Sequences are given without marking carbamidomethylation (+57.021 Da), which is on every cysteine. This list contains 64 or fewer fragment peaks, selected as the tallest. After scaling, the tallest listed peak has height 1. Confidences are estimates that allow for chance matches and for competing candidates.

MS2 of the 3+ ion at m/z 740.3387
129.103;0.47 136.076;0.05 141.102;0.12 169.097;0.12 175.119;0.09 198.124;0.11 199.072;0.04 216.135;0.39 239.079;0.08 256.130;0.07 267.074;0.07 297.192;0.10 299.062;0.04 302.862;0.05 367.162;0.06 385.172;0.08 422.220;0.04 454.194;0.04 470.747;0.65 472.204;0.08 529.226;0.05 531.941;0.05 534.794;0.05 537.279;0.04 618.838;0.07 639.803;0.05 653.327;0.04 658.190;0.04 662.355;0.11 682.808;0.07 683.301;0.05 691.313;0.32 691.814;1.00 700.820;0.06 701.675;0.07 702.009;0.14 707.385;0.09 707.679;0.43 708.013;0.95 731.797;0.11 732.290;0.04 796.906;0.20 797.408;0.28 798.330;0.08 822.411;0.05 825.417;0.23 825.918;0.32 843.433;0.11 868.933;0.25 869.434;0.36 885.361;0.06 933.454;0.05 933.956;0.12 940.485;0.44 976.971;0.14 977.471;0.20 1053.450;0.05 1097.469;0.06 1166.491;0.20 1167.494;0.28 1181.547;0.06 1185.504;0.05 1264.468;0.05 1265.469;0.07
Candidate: S(+79.97)VSESGPGDSPAKPPEGSAGVAR (0.99)
PTMs: phosphorylation on S1; Chemical formula: C88H144N27O38P; Precursor mass error: +1.8 ppm; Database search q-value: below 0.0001; From protein: Caskin-1 (CASKIN1, Q8WXD9); Location: 423-445; Species: Homo sapiens
Peak annotations: b2-H3PO4 = 169.097 | y1 = 175.119 | a2 = 239.079 | b3-H3PO4 = 256.130 | b2 = 267.074 | internal-PAK = 297.192 | b4-H3PO4 = 385.172 | y9^2 = 422.220 | internal-PGDSP = 454.194 | y10^2 = 470.747 | b5-H3PO4 = 472.204 | b6-H3PO4 = 529.226 | y11^2 = 534.794 | y13^2 = 618.838 | b14-H3PO4^2 = 639.803 | y14^2 = 662.355 | b8-H3PO4 = 683.301 | parent-H3PO4^3 = 707.679 | parent-H3PO4^3 iso1 = 708.013 | y17^2 = 796.906 | y17^2 iso1 = 797.408 | b9-H3PO4 = 798.330 | y18^2 = 825.417 | y18^2 iso1 = 825.918 | y9 = 843.433 | y19^2 = 868.933 | y19^2 iso1 = 869.434 | b10-H3PO4 = 885.361 | y20^2 = 933.454 | y10 = 940.485 | y21^2 = 976.971 | y21^2 iso1 = 977.471 | b12-H3PO4 = 1053.450 | b13-H3PO4 = 1181.547

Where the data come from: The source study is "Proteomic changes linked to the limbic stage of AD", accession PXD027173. Source organism: Homo sapiens. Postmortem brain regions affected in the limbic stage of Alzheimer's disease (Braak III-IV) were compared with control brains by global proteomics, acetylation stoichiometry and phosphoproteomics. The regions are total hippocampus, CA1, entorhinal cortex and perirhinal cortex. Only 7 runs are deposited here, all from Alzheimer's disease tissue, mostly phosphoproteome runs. Proteins were digested with trypsin. Spectra from Q Exactive HF, fragmentation method HCD.